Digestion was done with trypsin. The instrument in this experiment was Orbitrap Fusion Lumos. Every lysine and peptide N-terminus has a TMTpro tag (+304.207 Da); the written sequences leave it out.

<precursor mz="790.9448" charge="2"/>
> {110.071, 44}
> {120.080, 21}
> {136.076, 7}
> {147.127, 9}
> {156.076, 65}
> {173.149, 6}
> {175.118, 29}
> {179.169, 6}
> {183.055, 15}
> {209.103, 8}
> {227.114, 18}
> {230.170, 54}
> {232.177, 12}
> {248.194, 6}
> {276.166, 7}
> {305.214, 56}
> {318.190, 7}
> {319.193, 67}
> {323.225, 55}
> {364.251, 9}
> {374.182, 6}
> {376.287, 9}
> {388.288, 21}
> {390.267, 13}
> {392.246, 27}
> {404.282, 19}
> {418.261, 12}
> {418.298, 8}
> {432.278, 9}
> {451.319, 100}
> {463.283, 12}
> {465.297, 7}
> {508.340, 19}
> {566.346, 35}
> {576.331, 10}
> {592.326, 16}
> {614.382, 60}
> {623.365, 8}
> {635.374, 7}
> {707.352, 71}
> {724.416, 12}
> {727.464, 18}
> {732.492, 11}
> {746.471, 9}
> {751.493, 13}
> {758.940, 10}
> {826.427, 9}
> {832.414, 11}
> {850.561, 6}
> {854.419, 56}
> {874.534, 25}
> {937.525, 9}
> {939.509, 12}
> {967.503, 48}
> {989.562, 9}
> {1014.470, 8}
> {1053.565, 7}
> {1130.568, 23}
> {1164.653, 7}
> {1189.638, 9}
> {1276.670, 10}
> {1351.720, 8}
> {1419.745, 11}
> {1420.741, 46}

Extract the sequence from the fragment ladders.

Charge 2+ and m/z 790.9448 put the neutral mass of the precursor at 1579.875 Da.

The y ladder begins at 19.018 (water plus a proton) and is read from the C-terminus:
y1 451.319: +432.301 = K(+304.21)
y2 614.382: +163.063 = Y
y3 727.464: +113.082 = L/I
y4 874.534: +147.070 = F
y5 989.562: +115.028 = D
y7 1189.638: +200.076 = possibly A + E, or C + P
From the last y ion to the intact peptide (MH+): 391.24 = S with the terminal +304.21

Stepping through the b ions from the N-terminus, beginning from a proton (1.007):
b1 392.246: +391.239 = S with the terminal +304.21
b2 463.283: +71.037 = A
b3 592.326: +129.043 = E
b4 707.352: +115.026 = D
b5 854.419: +147.067 = F
b6 967.503: +113.084 = L/I
b7 1130.568: +163.065 = Y
The last b ion falls 432.30 short of MH+ minus water, which corresponds to K(+304.21)

The spectrum matches SAEDFIYK, whose calculated mass is 1579.874 Da. Note that the steps do not separate L from I.

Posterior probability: 0.99
Assigned peaks: 451.32 [y1], 707.35 [b4], 614.38 [y2], 854.42 [b5], 305.21 [intact tag], 967.50 [b6], 392.25 [b1], 874.53 [y4], 1130.57 [b7], 120.08 [F immonium], 727.46 [y3], 592.33 [b3], 939.51 [a6], 463.28 [b2], 826.43 [a5], 1189.64 [y7], 989.56 [y5], 364.25 [a1], 136.08 [Y immonium]